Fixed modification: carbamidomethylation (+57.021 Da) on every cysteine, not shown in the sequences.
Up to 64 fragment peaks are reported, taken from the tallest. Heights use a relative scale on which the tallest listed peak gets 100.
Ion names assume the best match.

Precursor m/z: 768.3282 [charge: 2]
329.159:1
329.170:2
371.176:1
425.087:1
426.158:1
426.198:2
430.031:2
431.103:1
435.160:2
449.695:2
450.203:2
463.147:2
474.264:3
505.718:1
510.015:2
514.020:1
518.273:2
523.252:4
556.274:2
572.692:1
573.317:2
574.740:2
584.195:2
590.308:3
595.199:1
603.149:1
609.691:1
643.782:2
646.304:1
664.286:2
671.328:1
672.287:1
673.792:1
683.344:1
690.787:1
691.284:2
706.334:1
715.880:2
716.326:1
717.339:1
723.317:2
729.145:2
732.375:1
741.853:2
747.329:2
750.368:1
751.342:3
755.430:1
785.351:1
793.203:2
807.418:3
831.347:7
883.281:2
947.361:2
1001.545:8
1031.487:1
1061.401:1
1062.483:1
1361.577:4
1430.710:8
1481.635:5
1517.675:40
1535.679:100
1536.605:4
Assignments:
| m/z | ion |
|---|---|
| 590.308 | y5+ |
| 329.159 | b3+ +GRD |
| 831.347 | b8+ |
| 1061.401 | b10+ +DD |
Hits:
#1 GRDSWGGDDDRGSR - 90%
Molecular formula: C59H90N24O25 | Calculated mass: 1534.6509 Da | Error: -5.9 ppm | Matched intensity: 5% | Measured neutral mass: 1534.642 Da | Residues the ladder does not order: G1-D3, S4-D8, R11-R14

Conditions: The sample analysed here came from Arabidopsis thaliana. Conditions of this sample: material: seedlings; time: 10 days; extract: anti-GFP immunoprecipitation. Digest: trypsin. Instrument: timsTOF Pro, CID.